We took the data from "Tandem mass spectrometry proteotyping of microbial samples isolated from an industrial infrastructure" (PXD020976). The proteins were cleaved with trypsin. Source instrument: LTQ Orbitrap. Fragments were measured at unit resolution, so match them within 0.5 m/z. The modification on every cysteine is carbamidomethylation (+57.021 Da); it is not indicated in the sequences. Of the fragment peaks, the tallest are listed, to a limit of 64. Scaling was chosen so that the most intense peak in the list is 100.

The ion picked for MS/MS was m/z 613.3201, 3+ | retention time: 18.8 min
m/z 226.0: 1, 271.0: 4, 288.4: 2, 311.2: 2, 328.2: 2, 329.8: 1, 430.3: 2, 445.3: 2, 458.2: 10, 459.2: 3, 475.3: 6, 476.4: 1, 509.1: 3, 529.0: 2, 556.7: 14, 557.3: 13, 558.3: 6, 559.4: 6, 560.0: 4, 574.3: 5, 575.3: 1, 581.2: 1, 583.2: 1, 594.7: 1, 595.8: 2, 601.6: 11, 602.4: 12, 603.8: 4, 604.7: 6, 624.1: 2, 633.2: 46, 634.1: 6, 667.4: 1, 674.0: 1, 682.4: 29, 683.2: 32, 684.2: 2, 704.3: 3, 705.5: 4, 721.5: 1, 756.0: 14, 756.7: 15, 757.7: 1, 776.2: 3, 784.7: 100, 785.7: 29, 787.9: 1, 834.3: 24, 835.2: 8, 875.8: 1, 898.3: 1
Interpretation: GNVGFVFTNEDLKEIR
Match confidence: 0.99
Modified residues: none; Molecular formula: C82H128N22O26; Calculated monoisotopic mass: 1836.9370 Da; Explained intensity: 63%; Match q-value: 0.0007; Source protein: 60S acidic ribosomal protein P0 (LEL_02176, A0A168L2K5); Residues: 82-97; Neutral mass: 1836.938 Da
Annotated peaks:
m/z 226.0: 1 = ?, 271.0: 4 = ?, 288.4: 2 = ?, 311.2: 2 = b4-NH3, 328.2: 2 = b4, 329.8: 1 = ?, 430.3: 2 = ?, 445.3: 2 = ?, 458.2: 10 = b5-NH3, 459.2: 3 = b5-NH3 isotope, 475.3: 6 = b5, 476.4: 1 = b5 isotope, 509.1: 3 = ?, 529.0: 2 = ?, 556.7: 14 = y14+++, 557.3: 13 = b6-NH3, 558.3: 6 = b6-NH3 isotope, 559.4: 6 = y9++, 560.0: 4 = ?, 574.3: 5 = b6, 575.3: 1 = b6 isotope, 581.2: 1 = ?, 583.2: 1 = ?, 594.7: 1 = ?, 595.8: 2 = ?, 601.6: 11 = ?, 602.4: 12 = ?, 603.8: 4 = ?, 604.7: 6 = ?, 624.1: 2 = ?, 633.2: 46 = y10++, 634.1: 6 = ?, 667.4: 1 = ?, 674.0: 1 = ?, 682.4: 29 = y11++, 683.2: 32 = ?, 684.2: 2 = ?, 704.3: 3 = b7-NH3, 705.5: 4 = ?, 721.5: 1 = ?, 756.0: 14 = y12++, 756.7: 15 = ?, 757.7: 1 = ?, 776.2: 3 = ?, 784.7: 100 = y13++, 785.7: 29 = ?, 787.9: 1 = ?, 834.3: 24 = y14++, 835.2: 8 = ?, 875.8: 1 = ?, 898.3: 1 = ?